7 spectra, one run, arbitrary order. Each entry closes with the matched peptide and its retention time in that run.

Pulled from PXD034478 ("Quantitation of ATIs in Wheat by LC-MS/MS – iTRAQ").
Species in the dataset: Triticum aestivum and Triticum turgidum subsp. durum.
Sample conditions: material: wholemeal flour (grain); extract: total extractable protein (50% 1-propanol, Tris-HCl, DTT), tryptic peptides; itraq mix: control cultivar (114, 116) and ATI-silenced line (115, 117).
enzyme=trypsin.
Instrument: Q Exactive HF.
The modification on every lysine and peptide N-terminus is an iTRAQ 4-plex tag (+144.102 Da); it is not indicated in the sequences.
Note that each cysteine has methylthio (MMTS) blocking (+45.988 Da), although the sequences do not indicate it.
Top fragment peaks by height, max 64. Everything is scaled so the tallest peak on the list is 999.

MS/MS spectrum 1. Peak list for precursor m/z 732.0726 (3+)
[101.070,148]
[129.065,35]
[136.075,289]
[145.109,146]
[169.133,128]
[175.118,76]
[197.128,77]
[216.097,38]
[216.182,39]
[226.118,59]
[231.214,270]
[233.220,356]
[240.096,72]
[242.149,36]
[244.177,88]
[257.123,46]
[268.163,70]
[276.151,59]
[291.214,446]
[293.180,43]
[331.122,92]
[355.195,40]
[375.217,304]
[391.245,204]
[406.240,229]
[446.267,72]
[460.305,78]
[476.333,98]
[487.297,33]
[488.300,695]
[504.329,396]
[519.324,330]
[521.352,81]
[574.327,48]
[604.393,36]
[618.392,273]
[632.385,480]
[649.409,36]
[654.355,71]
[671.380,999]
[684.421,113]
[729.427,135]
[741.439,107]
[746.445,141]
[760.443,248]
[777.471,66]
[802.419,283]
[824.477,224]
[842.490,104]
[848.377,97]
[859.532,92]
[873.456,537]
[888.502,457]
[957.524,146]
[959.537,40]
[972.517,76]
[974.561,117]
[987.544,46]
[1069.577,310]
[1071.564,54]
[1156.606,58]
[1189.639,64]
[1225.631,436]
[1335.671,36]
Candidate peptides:
1) MVIPVGTYSQDLQVIDK - 99%
Peak identities:
immonium Q 101.070
immonium Y 136.075
cleaved tag 145.109
b1+ 276.151
y1+ 291.214
int SQD 331.122
int PVGT 355.195
b2+ 375.217
y2+ 406.240
a3+ 460.305
b3+ 488.300
y3+ 519.324
y4+ 618.392
b5+ 684.421
y5-NH3+ 729.427
b6+ 741.439
y5+ 746.445
b7-H2O+ 824.477
b7+ 842.490
y6+ 859.532
y7+ 974.561
b8-H2O+ 987.544
y9+ 1189.639
b11+ 1335.671
RT: 66.6 min

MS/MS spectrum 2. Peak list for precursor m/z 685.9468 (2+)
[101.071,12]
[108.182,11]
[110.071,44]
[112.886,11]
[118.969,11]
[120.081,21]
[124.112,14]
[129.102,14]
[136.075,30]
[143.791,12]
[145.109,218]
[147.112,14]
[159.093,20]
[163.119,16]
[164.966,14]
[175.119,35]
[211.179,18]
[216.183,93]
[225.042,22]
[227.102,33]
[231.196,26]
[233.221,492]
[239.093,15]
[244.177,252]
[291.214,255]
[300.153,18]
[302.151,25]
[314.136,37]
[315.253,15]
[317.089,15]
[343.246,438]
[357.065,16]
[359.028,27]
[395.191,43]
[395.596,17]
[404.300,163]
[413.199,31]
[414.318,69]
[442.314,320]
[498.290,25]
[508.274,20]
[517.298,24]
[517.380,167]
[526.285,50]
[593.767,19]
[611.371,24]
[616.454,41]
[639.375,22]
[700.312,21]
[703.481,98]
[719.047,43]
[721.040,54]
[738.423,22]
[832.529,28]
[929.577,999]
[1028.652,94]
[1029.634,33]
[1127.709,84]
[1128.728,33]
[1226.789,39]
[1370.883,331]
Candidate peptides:
1) VVVPESVLLK - 99%
Peak identities:
cleaved tag 145.109
a1+ 216.183
int PE 227.102
b1+ 244.177
y1+ 291.214
int PES 314.136
a2+ 315.253
b2+ 343.246
y2+ 404.300
a3+ 414.318
b3+ 442.314
y3+ 517.380
int PESVL 526.285
y4+ 616.454
int PESVLL 639.375
y5+ 703.481
y6+ 832.529
y7+ 929.577
y8+ 1028.652
y9+ 1127.709
precursor+ 1370.883
RT: 50.3 min

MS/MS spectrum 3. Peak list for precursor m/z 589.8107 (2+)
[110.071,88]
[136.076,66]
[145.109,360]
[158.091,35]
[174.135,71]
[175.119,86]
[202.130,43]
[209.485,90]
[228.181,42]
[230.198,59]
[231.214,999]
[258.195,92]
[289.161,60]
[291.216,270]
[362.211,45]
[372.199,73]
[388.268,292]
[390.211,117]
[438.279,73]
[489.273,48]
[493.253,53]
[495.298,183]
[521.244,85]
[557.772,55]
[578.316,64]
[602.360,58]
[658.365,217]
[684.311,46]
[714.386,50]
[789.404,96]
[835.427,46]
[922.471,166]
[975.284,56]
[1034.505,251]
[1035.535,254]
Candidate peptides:
1) GSTMYGFK - 99%
Peak identities:
immonium Y 136.076
cleaved tag 145.109
a1+ 174.135
b1+ 202.130
b2+ 289.161
y1+ 291.216
a3+ 362.211
b3-H2O+ 372.199
b3+ 390.211
y2+ 438.279
a4+ 493.253
y3+ 495.298
b4+ 521.244
y4+ 658.365
b5+ 684.311
y5+ 789.404
RT: 24.2 min

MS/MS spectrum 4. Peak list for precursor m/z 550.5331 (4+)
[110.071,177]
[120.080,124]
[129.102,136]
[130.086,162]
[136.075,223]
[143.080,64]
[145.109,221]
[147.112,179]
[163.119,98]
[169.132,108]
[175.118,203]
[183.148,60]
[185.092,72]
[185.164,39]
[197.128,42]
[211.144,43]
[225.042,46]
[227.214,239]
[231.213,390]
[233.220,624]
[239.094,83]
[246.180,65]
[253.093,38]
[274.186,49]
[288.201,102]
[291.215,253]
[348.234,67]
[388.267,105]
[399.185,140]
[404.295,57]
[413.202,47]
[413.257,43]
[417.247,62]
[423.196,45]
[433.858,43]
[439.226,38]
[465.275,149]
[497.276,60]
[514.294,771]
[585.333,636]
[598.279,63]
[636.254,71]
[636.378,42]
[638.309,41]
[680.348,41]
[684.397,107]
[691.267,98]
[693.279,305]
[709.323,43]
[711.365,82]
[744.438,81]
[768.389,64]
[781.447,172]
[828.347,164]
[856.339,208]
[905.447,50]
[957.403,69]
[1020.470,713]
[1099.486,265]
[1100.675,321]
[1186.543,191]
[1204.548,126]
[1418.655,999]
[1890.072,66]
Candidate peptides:
1) MHANLGHDPSVDPVAPLER - 99%
Peak identities:
immonium H 110.071
cleaved tag 145.109
int PV-CO 169.132
y1+ 175.118
int PL-CO 183.148
int PS 185.092
int PV 197.128
int PL 211.144
int HD 253.093
int DPSV 399.185
b2+ 413.202
y3+ 417.247
int LGHD 423.196
y4-NH3+ 497.276
y4+ 514.294
y5+ 585.333
b4+ 598.279
y6+ 684.397
b5+ 711.365
b6+ 768.389
y7+ 781.447
b7+ 905.447
b8+ 1020.470
b10-H2O+ 1186.543
b10+ 1204.548
b12+ 1418.655
RT: 32.3 min

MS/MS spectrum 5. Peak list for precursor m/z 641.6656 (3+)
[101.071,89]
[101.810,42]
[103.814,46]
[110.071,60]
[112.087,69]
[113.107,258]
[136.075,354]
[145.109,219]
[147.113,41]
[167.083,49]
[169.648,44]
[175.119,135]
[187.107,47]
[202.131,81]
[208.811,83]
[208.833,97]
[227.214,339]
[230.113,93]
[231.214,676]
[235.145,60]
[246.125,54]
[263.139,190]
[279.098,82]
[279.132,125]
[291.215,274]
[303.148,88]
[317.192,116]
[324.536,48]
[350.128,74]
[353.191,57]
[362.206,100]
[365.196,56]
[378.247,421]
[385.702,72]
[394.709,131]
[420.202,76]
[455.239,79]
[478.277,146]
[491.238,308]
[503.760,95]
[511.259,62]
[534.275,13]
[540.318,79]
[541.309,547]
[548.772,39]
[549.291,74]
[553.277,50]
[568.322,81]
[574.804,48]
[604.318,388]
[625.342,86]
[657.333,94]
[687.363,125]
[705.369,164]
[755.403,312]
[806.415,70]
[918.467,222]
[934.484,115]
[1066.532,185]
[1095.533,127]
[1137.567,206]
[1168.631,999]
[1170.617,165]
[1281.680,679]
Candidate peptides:
1) M[Oxidation]QALTTQAYDVYSK - 99%
Peak identities:
immonium Q 101.071
immonium Y 136.075
cleaved tag 145.109
y1+ 291.215
y2+ 378.247
b2+ 420.202
b3+ 491.238
y3+ 541.309
b4+ 604.318
b5-H2O+ 687.363
b5+ 705.369
y5+ 755.403
b6+ 806.415
y6+ 918.467
b7+ 934.484
RT: 34.0 min

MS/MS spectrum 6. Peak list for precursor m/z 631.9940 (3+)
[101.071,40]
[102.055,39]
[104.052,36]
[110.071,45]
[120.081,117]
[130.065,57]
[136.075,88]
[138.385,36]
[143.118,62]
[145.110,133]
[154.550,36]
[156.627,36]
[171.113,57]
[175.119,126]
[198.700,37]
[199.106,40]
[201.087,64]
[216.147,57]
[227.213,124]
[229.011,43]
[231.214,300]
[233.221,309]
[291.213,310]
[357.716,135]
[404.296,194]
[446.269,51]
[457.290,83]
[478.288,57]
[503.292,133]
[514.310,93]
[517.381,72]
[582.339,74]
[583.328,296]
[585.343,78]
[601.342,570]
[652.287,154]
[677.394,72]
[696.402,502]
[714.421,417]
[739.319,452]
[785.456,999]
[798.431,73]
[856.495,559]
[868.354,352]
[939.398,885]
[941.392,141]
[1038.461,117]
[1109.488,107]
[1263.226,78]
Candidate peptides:
1) LAGAGSLAAVAESCGGTIR - 99%
Peak identities:
immonium E 102.055
int AV-CO 143.118
cleaved tag 145.110
int AV 171.113
y1+ 175.119
int AE 201.087
y4+ 446.269
b4+ 457.290
y5+ 503.292
b5+ 514.310
b6-H2O+ 583.328
b6+ 601.342
y6+ 652.287
b7-H2O+ 696.402
b7+ 714.421
y7+ 739.319
b8+ 785.456
b9+ 856.495
y8+ 868.354
y9+ 939.398
y10+ 1038.461
y11+ 1109.488
RT: 70.5 min

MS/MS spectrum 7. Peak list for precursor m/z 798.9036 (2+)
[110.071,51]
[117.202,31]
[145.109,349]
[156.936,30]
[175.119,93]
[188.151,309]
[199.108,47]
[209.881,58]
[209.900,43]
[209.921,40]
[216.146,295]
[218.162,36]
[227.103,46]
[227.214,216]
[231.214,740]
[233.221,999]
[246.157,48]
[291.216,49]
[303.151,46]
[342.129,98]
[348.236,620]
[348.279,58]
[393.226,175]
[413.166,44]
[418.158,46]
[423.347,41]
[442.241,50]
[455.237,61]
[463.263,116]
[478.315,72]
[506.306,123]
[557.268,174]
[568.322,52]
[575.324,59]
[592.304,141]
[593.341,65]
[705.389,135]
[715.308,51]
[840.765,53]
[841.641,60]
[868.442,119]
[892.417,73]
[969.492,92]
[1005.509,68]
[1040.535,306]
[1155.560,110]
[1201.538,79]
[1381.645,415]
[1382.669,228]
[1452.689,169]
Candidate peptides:
1) APEDATYLEDGK - 99%
Peak identities:
cleaved tag 145.109
a1+ 188.151
int PE-CO 199.108
b1+ 216.146
int PE 227.103
y1+ 291.216
int PED 342.129
y2+ 348.236
int PEDA 413.166
b3+ 442.241
y3+ 463.263
b4+ 557.268
y4+ 592.304
y5+ 705.389
b7+ 892.417
y7+ 969.492
b8+ 1005.509
y8+ 1040.535
y9+ 1155.560
y11+ 1381.645
RT: 27.2 min